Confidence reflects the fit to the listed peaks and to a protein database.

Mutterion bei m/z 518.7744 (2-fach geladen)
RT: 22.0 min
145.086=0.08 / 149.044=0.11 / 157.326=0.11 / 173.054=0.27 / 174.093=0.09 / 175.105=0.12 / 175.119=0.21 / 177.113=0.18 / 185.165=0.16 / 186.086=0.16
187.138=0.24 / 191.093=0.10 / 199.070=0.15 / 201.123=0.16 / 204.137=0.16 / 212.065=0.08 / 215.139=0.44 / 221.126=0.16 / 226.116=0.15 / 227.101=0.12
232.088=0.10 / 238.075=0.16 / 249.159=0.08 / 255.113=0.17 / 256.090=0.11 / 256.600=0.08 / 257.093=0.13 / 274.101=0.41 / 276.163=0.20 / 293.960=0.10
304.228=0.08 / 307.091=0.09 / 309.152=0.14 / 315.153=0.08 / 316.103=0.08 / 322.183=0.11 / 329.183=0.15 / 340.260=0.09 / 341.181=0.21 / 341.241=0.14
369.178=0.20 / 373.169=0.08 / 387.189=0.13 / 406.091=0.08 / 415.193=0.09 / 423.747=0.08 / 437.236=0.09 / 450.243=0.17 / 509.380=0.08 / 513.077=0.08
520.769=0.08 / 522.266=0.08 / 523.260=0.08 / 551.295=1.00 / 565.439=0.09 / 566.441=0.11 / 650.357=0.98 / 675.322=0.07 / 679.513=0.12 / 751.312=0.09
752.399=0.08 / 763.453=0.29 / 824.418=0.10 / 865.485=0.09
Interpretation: GDTLVTQFR
Match confidence: very strong, 99%
Alternatives: none in contention
PTMs: none; Mass error: -0.6 ppm; Cleavages seen: 7 of 8; Order not shown by the fragments: G1-D2
Marked peaks: b2 at 173.054 | y1 at 175.119 | b3-18 at 256.090 | b3 at 274.101 | y2 at 322.183 | b4-18 at 369.178 | b4 at 387.189 | y7-18^2 at 423.747 | y3 at 450.243 | y4 at 551.295 | y5 at 650.357 | y6 at 763.453

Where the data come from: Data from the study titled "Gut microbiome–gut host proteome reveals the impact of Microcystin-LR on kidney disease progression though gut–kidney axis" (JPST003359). Experimental condition: treatment: no microcystin-LR. The proteins underwent trypsin digestion.